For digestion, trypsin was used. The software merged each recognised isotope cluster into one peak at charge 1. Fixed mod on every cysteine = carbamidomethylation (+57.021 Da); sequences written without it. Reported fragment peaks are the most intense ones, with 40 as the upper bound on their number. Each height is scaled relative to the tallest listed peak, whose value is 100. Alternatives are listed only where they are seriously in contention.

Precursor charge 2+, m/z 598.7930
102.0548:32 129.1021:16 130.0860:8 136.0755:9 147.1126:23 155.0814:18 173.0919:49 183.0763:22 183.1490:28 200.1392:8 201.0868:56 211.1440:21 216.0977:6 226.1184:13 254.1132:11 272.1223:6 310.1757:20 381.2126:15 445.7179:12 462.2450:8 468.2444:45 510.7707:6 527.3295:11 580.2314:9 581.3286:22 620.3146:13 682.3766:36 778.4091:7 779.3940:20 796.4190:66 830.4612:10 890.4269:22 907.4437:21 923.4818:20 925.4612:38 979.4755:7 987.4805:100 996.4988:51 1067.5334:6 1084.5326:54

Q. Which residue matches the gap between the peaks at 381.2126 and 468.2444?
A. Subtraction gives 87.0318, which matches the residue mass of serine (S) (87.0320).

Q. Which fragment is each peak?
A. 147.1126 = y1 +K | 310.1757 = y2 +Y | 381.2126 = y3 +A | 468.2444 = y4 +S | 581.3286 = y5 +L | 682.3766 = y6 +T | 796.4190 = y7 +N | 925.4612 = y8 +E | 996.4988 = y9 +A | 1067.5334 = y10 +A | 201.0868 = b2 +EA | 272.1223 = b3 +A | 129.1021 = y1-H2O | 130.0860 = y1-NH3 | 778.4091 = y7-H2O | 779.3940 = y7-NH3 | 907.4437 = y8-H2O | 979.4755 = y9-NH3 | 183.0763 = b2-H2O | 254.1132 = b3-H2O | 102.0548 = a1 | 173.0919 = a2 | 216.0977 = NT internal | 136.0755 = immonium Y

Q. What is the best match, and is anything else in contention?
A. EAAENTLSAYK (near certain, 99%)